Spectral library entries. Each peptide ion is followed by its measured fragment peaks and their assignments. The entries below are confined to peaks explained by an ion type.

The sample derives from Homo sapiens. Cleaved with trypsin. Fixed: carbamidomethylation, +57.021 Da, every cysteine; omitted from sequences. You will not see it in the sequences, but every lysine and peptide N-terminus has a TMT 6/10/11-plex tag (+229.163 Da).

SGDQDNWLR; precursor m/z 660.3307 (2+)
101.0720	14	imm Q
159.0913	97	imm W
175.1184	100	y1
230.1697	82	tag ion
489.2516	64	b3
571.2962	21	y4-17
588.3262	98	y4
617.3037	15	b4
732.3345	54	b5
831.4037	26	y6
846.3794	81	b6
Reliability: 0.98

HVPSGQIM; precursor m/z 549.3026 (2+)
101.0714	12	imm Q
104.0532	3	imm M
110.0715	5	imm H
150.0581	10	y1
157.0969	4	PS-28 internal
167.0811	2	PS-18 internal
185.0921	8	PS internal
197.1291	6	VP internal
224.1027	3	PSG-18 internal
230.1702	20	tag ion
242.1128	4	PSG internal
263.1424	7	y2
273.1189	2	SGQ internal
316.6907	2	b4-18^2
325.6951	4	b4^2
339.2345	8	a1
367.2295	65	b1
370.1720	11	PSGQ internal
418.2331	2	b6^2
438.3015	11	a2
466.2975	100	b2
622.3834	2	a4
650.3833	4	b4
679.4081	2	a5
689.3930	1	b5-18
707.4033	15	b5
807.4651	7	a6
835.4621	14	b6
Reliability: 0.99

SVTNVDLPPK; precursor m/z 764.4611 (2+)
230.1702	42	tag ion
376.2765	24	y1
473.3260	24	y2
570.3835	96	y3
631.3599	23	b4
683.4659	23	y4
845.4529	100	b6
958.5471	32	b7
Reliability: 0.99

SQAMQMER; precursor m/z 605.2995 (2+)
101.0710	15	imm Q
102.0553	7	imm E
104.0533	38	imm M
112.0871	15	imm R-17
158.0922	19	y1-17
175.1188	98	y1
230.1700	100	tag ion
233.0954	3	ME-28 internal
260.1060	16	MQ internal
261.0893	4	ME internal
287.1354	16	y2-17
289.2074	5	a1
304.1624	4	y2
317.2020	17	b1
331.1430	12	QAM internal
389.1472	3	QME internal
417.2666	9	a2
418.1755	14	y3-17
427.2516	3	b2-18
435.2018	4	y3
445.2617	32	b2
488.3036	9	a3
516.2972	70	b3
619.3469	10	a4
647.3391	50	b4
694.3029	5	y5
747.4074	13	a5
765.3401	13	y6
775.3974	51	b5
893.3966	10	y7
906.4379	12	b6
Reliability: 0.99